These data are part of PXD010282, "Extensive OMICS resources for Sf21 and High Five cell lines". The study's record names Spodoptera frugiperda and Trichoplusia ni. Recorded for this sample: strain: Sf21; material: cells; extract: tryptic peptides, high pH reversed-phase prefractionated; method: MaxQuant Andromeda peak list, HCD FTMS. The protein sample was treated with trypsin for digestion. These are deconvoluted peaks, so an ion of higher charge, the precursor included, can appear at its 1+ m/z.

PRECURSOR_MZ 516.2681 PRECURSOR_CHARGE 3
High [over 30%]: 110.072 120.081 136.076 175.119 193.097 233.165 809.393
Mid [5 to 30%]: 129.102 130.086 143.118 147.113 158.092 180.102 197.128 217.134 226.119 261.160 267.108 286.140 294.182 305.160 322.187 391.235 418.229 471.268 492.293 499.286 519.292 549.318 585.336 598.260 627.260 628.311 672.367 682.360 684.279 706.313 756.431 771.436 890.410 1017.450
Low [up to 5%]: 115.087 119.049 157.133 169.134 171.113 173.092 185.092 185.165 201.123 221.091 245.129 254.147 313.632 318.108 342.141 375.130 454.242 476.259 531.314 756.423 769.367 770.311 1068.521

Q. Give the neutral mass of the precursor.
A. It comes to 1545.782 Da, via (m/z − 1.00728) × 3.

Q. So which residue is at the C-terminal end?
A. K (lysine).

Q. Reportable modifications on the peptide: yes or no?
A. No, nothing to report.

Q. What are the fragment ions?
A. y1 +K at 147.113, y4 +PSS at 418.229, y5 +L at 531.314, y7 +PQ at 756.423, b2 +HE at 267.108, b5 +TLF at 628.311, y1-H2O at 129.102, y1-NH3 at 130.086, imm(H) at 110.072, imm(F) at 120.081, imm(Y) at 136.076

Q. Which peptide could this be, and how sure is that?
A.
1. HETLFYPQLPSSK	99%

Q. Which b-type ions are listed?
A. b2 and b5.

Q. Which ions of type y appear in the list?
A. y1, y4, y5 and y7.

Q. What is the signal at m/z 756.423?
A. m/z 756.423, ion y7, the last 7 residues (PQLPSSK), charge 1+.

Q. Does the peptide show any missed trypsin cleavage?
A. Missed sites: 0.